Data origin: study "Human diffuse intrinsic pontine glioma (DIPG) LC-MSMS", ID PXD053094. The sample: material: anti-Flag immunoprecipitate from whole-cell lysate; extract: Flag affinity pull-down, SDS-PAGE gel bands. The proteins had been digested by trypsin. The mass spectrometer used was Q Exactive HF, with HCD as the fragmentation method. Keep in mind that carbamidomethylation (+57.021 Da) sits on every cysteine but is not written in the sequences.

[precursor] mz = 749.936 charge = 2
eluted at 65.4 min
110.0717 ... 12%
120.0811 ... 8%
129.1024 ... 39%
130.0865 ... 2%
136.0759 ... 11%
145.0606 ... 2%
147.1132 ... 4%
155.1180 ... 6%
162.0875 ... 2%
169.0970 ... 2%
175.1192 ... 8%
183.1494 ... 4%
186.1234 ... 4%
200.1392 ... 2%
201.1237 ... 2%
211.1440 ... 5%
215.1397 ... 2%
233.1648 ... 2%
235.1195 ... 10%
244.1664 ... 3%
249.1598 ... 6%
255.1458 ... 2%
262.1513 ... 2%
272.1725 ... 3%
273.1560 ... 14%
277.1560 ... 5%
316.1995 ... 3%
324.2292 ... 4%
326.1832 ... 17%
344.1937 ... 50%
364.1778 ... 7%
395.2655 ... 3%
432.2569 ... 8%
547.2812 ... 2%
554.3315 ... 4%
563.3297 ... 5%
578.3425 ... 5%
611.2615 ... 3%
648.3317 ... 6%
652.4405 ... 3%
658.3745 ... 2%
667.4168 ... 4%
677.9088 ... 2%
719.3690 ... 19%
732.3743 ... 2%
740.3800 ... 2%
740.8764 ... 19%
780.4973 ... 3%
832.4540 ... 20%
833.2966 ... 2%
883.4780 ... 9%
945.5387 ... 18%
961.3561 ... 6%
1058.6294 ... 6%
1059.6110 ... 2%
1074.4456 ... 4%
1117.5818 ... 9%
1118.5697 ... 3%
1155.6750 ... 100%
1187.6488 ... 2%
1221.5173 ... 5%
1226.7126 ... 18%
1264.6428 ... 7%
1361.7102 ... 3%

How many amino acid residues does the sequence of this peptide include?
Length: 15 residues.

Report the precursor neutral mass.
1497.857 Da [(m/z − 1.00728) × 2].

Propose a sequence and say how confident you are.
SGKAPILIATDVASR
Match confidence: 99%

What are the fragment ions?
145.0606 is b2; 169.0970 is int. AP; 175.1192 is y1; 183.1494 is int. PI-CO; 186.1234 is int. GK; 200.1392 is int. KA; 211.1440 is int. PI; 255.1458 is b3-H2O; 262.1513 is y2; 273.1560 is b3; 316.1995 is a4; 324.2292 is int. PIL; 326.1832 is b4-H2O; 344.1937 is b4; 395.2655 is int. APIL; 432.2569 is y4; 547.2812 is y5; 554.3315 is b6; 578.3425 is y11^2; 648.3317 is y6; 667.4168 is b7; 677.9088 is y13^2; 719.3690 is y7; 780.4973 is b8; 832.4540 is y8; 945.5387 is y9; 1058.6294 is y10; 1155.6750 is y11; 1226.7126 is y12

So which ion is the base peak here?
Peak m/z 1155.6750 -> y11: the last 11 residues (PILIATDVASR), charge 1+.

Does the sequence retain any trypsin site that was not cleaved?
1, namely after K3.

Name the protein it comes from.
Probable ATP-dependent RNA helicase DDX17 (DDX17, Q92841), residues 466 to 480.

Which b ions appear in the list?
b2, b3, b4, b6, b7 and b8.